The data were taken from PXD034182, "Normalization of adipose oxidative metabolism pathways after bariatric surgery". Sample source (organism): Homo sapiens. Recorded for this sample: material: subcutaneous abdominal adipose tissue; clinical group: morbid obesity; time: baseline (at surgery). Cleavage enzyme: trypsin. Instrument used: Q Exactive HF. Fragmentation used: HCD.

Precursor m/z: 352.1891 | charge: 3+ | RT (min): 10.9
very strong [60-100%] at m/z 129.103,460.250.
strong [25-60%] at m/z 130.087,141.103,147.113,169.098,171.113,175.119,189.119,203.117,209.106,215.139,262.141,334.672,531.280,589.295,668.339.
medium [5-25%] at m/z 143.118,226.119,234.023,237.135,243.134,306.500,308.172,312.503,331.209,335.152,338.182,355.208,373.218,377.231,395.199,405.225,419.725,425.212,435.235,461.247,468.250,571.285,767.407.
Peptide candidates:
- APEVPTEGVR, probability 90%
Modified residues: none
Formula: C45H75N13O16
Theoretical neutral mass: 1053.5455 Da
Precursor error: -0.0 ppm
Matched intensity: 22%
Neutral mass: 1053.545 Da
Residues the ladder does not order: A1-P2, E3-T6, G8-V9
Annotation: 175.119 (y1 +R), 331.209 (y3 +GV), 460.250 (y4 +E), 169.098 (b2 +AP), 141.103 (a2)